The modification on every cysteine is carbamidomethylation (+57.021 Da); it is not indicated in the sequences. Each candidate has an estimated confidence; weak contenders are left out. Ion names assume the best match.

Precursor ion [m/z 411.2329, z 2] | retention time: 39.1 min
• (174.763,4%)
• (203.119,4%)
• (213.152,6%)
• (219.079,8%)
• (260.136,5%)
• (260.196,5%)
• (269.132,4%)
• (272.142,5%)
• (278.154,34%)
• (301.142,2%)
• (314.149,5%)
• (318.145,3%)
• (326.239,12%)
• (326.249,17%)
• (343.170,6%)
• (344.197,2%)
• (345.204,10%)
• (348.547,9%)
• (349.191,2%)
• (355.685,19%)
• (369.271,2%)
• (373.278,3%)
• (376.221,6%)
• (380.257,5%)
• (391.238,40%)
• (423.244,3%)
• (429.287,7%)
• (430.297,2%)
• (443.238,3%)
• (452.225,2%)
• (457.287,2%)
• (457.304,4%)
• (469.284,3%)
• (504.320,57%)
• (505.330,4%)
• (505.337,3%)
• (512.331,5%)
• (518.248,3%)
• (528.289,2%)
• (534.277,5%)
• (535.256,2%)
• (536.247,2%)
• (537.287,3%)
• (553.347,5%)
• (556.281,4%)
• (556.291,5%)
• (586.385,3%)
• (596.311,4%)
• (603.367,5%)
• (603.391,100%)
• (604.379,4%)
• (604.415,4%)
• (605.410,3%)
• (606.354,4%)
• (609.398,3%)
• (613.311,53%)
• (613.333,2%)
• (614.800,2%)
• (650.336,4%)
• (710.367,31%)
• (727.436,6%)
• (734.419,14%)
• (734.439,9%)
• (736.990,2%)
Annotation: y2 = 278.154 | y3 = 391.238 | y4 = 504.320 | y5 = 603.391 | y6 = 734.439 | b2 = 219.079 | b3 = 318.145 | internal MVLI = 457.287
Peptide: SMVLIMK, high, 98%
PTMs: none
Chemical formula: C36H68N8O9S2
Monoisotopic mass: 820.4551 Da
Protein: Small ribosomal subunit protein uS10 (rps10, A0ABY6HK25)
Location: 81-87
Species: Candidatus Lokiarchaeum

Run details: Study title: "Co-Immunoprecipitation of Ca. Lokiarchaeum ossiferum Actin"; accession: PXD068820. The sample material stems from Candidatus Lokiarchaeum ossiferum. Sample conditions: material: formaldehyde-crosslinked cell lysate; treatment: IgG beads (control); extract: immunoprecipitation, on-bead digest. Enzyme: trypsin. Note that the instrument was timsTOF HT.